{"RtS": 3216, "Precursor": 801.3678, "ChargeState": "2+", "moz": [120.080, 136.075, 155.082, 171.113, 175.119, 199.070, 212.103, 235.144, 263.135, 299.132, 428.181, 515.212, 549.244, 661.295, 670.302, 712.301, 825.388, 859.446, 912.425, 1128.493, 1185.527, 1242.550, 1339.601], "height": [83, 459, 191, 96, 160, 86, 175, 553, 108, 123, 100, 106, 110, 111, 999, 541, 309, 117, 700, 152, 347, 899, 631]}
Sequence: YVPGGSESIYC[Carbamidomethyl]VDR
P(correct): 0.99
Runners-up: none close
PTMs: carbamidomethylation on C11
Molecular formula: C69H104N18O24S
Theoretical neutral mass: 1600.7192 Da
Precursor error: +1.2 ppm
Backbone bonds with an ion: 9 of 13
From protein: oligopeptidase A (LOC101254150, A0A3Q7FYP5)
Residues: 685-698
Labelled peaks: 136.075 [Y immonium]; 155.082 [PG internal]; 175.119 [y(1)]; 212.103 [PGG internal]; 235.144 [a(2)]; 263.135 [b(2)]; 428.181 [PGGSE internal]; 515.212 [PGGSES internal]; 549.244 [y(4)]; 661.295 [y(12)-H2O^2]; 670.302 [y(12)^2]; 712.301 [y(5)]; 825.388 [y(6)]; 912.425 [y(7)]; 1128.493 [y(9)]; 1185.527 [y(10)]; 1242.550 [y(11)]; 1339.601 [y(12)]

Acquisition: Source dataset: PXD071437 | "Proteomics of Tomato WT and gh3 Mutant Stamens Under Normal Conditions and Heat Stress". The sample was sourced from Solanum lycopersicum. Sample details: strain: Micro-Tom; material: stamens from 10 mm floral buds. The protease here was trypsin. The peptides were measured on Q Exactive.